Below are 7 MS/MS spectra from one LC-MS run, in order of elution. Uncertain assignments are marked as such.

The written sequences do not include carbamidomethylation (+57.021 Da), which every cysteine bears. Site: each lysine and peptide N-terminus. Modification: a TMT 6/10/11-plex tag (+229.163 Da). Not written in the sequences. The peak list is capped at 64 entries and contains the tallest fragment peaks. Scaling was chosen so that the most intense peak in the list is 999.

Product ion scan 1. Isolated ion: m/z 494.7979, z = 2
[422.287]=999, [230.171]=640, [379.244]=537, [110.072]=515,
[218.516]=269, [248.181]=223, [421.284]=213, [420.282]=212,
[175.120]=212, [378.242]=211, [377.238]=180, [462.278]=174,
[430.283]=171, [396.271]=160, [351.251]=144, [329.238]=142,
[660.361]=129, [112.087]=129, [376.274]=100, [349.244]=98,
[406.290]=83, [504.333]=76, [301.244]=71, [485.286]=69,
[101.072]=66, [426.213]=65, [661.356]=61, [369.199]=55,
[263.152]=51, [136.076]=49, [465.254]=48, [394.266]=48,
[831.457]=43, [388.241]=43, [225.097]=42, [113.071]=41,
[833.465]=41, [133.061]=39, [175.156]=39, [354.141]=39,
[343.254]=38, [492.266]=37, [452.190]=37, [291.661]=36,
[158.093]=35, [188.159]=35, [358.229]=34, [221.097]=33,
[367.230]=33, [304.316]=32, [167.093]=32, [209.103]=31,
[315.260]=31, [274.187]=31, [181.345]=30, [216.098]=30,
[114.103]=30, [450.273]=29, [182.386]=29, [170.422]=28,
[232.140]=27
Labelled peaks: none made
Candidate: unassigned

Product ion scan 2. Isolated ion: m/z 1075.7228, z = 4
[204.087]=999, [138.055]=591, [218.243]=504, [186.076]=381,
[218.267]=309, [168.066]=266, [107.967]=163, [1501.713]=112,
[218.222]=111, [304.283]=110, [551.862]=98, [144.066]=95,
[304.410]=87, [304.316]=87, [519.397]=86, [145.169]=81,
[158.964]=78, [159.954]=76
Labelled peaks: none made
Candidate: none found

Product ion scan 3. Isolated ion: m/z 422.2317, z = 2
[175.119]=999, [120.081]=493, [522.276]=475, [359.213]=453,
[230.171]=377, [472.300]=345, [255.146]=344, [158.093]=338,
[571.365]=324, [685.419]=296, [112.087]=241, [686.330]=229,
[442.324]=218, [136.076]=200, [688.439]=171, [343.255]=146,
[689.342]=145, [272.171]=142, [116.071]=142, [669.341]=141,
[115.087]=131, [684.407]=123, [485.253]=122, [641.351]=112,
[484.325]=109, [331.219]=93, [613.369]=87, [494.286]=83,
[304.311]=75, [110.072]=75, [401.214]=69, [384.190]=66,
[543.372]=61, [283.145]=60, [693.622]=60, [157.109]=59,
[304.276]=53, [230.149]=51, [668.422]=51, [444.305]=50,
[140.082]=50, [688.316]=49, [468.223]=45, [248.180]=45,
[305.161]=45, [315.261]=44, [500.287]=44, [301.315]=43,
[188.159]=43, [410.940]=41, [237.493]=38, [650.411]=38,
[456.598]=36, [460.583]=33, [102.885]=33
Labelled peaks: none made
Candidate: no peptide assigned

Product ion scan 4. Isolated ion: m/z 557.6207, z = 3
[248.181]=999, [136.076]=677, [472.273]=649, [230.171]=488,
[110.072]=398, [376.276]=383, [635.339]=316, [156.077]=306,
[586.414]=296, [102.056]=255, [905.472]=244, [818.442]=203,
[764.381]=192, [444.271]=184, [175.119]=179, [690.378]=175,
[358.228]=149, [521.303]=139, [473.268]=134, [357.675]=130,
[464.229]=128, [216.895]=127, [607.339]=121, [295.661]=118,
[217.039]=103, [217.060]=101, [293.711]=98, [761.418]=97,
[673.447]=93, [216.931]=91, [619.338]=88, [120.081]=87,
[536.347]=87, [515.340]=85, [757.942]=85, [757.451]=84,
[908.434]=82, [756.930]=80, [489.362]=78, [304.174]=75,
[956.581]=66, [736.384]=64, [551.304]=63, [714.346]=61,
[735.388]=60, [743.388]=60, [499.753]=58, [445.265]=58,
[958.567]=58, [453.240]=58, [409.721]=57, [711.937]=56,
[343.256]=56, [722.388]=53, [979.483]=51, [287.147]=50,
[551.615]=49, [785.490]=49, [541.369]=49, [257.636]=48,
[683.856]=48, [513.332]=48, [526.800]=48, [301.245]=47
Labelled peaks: none made
Candidate: not identified

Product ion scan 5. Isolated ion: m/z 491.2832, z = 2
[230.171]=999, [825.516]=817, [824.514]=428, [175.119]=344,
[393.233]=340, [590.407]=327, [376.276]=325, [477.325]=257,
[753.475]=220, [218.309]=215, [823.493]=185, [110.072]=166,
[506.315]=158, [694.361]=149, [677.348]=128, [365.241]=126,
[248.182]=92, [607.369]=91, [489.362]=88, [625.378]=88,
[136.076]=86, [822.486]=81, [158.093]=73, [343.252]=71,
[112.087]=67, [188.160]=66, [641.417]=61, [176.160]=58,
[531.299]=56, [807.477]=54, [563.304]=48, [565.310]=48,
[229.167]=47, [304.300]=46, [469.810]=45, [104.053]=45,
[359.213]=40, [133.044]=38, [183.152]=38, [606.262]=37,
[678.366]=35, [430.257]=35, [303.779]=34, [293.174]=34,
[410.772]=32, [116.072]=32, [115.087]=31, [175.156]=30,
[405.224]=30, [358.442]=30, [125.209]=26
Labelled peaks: none made
Candidate: unassigned

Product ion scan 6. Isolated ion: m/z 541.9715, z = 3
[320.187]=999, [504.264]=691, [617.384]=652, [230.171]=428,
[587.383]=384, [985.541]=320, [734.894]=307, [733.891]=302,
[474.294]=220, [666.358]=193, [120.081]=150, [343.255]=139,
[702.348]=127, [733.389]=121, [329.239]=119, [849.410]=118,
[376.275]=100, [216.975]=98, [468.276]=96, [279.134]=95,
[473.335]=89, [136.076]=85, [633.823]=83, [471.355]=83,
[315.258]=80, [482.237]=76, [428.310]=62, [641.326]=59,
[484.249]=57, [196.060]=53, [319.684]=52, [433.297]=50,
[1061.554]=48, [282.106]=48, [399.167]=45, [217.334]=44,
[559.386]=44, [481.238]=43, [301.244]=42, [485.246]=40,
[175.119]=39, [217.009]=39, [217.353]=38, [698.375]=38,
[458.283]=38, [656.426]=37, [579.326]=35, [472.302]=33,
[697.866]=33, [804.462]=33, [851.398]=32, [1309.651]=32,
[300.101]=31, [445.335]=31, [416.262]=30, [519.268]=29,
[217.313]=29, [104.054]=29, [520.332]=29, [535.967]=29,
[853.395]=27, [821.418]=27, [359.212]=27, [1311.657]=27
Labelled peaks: y1 +K (376.275); y2 +G (433.297); y3 +S (520.332); y4 +P (617.384); b1 +E (359.212); b2 +V (458.283); p-H2O 3+ (535.967); Imm-Y (136.076); intact tag (230.171)
Candidate: EVSYGLEPSGK (50%); else another sequence or form (50%)

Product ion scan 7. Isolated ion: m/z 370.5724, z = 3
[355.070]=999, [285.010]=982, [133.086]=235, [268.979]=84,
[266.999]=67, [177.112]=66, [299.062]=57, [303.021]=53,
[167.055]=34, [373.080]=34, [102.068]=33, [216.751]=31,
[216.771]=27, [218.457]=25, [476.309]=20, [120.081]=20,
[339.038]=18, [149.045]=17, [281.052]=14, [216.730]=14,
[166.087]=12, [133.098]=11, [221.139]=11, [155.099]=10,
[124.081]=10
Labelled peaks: none made
Candidate: no reliable match

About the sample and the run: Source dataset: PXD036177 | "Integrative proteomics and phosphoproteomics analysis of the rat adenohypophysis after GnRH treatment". Origin (species): Rattus norvegicus. Recorded for this sample: material: adenohypophysis; multiplexed conditions: negative control and GnRH (gonadorelin) treated. enzyme=trypsin. Tandem mass spectra were obtained on Q Exactive HF by means of HCD fragmentation.